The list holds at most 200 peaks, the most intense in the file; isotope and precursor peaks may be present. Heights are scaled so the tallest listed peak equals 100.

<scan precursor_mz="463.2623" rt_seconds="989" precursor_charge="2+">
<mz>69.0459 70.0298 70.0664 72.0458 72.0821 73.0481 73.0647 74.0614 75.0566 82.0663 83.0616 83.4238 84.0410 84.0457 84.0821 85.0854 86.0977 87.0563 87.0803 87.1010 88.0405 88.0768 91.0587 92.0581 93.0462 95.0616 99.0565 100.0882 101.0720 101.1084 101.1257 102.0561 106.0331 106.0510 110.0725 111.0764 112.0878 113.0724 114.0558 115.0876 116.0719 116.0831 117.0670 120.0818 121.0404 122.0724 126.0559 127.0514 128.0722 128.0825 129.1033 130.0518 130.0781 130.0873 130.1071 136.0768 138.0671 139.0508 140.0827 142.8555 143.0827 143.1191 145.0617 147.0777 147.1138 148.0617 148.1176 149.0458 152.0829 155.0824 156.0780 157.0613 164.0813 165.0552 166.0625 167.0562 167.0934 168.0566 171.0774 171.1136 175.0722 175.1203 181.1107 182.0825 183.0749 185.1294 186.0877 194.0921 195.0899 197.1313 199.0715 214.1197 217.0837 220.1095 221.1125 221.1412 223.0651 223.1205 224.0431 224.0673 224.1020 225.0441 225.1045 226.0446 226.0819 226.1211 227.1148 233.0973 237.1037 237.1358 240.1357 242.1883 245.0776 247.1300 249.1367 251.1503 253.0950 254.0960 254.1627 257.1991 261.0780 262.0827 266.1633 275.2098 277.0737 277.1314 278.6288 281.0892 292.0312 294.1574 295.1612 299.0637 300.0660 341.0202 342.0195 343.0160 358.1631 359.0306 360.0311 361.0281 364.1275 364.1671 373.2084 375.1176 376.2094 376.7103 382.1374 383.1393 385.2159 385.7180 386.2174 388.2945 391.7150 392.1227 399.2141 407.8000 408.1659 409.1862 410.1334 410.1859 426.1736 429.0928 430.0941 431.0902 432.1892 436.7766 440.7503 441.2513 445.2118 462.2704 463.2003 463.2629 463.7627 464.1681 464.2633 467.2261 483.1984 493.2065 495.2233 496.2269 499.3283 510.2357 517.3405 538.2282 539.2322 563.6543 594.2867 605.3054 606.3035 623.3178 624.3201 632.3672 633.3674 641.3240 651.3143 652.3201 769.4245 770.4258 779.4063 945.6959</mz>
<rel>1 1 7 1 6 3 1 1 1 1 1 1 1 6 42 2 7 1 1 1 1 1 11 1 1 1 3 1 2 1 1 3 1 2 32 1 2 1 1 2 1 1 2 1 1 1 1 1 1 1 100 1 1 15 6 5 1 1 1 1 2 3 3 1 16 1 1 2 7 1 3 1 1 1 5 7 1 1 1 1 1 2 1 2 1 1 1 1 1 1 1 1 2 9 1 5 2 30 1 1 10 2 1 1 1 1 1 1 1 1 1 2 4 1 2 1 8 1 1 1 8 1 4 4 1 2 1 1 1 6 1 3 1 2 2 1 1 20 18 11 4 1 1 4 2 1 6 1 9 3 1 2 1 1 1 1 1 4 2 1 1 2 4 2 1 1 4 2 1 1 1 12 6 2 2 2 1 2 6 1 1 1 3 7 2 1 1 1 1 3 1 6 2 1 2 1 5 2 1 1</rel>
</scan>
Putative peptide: [+57.0215]-VHDELKK
Confidence in the match: good, 90%
Modified residues: carbamidomethylation on the N-terminus; Chemical formula: C40H68N12O13; Calculated monoisotopic mass: 924.5029 Da; Error: +7.7 ppm; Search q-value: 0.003; Protein match: ATP-dependent Clp protease ATP-binding subunit ClpC1 (clpC1, A0R574); Protein positions: 697-703; Taxon: Mycolicibacterium smegmatis; Observed mass: 924.510 Da
Marked peaks:
m/z 147.1138: y1 +K
m/z 275.2098: y2 +K
m/z 388.2945: y3 +L
m/z 517.3405: y4 +E
m/z 632.3672: y5 +D
m/z 769.4245: y6 +H
m/z 385.2159: y6^2+
m/z 294.1574: b2 +[+57.0215]-VH
m/z 409.1862: b3 +D
m/z 538.2282: b4 +E
m/z 651.3143: b5 +L
m/z 779.4063: b6 +K
m/z 130.0873: y1-17
m/z 257.1991: y2-18
m/z 499.3283: y4-18
m/z 376.2094: y6-18^2+
m/z 129.1033: a1
m/z 266.1633: a2
m/z 510.2357: a4
m/z 623.3178: a5
m/z 463.2629: prec^2+
m/z 217.0837: int(DE-28)
m/z 242.1883: int(LK)
m/z 245.0776: int(DE)
m/z 253.0950: int(HD)
m/z 358.1631: int(DEL)
m/z 364.1275: int(HDE-18)
m/z 382.1374: int(HDE)
m/z 495.2233: int(HDEL)
m/z 72.0821: imm V
m/z 84.0457: imm E-18
m/z 84.0821: imm K-17
m/z 86.0977: imm L/I
m/z 88.0405: imm D
m/z 101.1084: imm K
m/z 102.0561: imm E
m/z 110.0725: imm H
m/z 85.0854: imm K-17 iso1
m/z 87.1010: imm L/I iso1
m/z 111.0764: imm H iso1
m/z 148.1176: y1 iso1
m/z 254.0960: int(HD) iso1
m/z 295.1612: b2 iso1
m/z 376.7103: y6-18^2+ iso1
m/z 383.1393: int(HDE) iso1
m/z 385.7180: y6^2+ iso1
m/z 386.2174: y6^2+ iso2
m/z 410.1859: b3 iso1
m/z 463.7627: prec^2+ iso1
m/z 464.2633: prec^2+ iso2
m/z 496.2269: int(HDEL) iso1
m/z 539.2322: b4 iso1
m/z 624.3201: a5 iso1
m/z 633.3674: y5 iso1
m/z 652.3201: b5 iso1
m/z 770.4258: y6 iso1

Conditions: The material is from Mycolicibacterium smegmatis MC2 155. Sample details: strain: MC2155; treatment: anti-FLAG co-immunoprecipitation. The digesting enzyme was trypsin. These spectra were measured on Q Exactive.